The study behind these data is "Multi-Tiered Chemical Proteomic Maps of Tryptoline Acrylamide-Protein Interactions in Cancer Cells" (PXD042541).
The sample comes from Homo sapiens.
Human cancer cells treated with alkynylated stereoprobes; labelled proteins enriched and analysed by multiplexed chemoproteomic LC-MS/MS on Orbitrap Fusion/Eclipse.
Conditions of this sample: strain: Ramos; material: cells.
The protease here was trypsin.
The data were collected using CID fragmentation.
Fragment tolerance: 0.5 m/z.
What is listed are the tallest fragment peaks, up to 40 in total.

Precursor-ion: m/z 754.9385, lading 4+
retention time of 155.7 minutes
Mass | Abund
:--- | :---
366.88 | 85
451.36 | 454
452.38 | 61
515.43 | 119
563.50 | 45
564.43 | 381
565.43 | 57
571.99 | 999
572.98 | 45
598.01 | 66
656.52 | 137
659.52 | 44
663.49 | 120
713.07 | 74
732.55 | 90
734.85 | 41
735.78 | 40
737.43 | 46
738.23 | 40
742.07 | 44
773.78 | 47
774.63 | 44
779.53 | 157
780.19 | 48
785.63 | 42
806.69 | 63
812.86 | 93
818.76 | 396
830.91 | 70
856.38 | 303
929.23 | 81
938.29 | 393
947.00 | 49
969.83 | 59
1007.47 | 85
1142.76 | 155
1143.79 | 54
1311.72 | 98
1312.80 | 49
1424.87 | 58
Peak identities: y1 +K(tmtpro) 451.36, y2 +L 564.43, y3 +V 663.49, y14²⁺ 938.29, b3 +(tmtpro)-LLQ 659.52, b6²⁺ +QQN 515.43, b7 +L 1142.76, b7²⁺ 571.99, b10²⁺ +PQT 734.85, y10-H2O²⁺ 737.43, y14-H2O²⁺ 929.23, b12-H2O²⁺ or b19³⁺ 818.76, y1 M+1 452.38, y2 M+1 565.43, b7 M+1 1143.79
Best match: (tmtpro)-LLQQQNLPQTGEQELESLVLK(tmtpro) (0.90)
Modified residues: a TMTpro tag on the N-terminus and a TMTpro tag on K21; Formula: C121[13C]14H228N30[15N]4O42; Calculated monoisotopic mass: 3015.7101 Da; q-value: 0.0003; Protein: Phosphatidylinositol 3,4,5-trisphosphate 5-phosphatase 2 (INPPL1, O15357); Location: 247-267; Organism: Homo sapiens; Observed mass: 3015.725 Da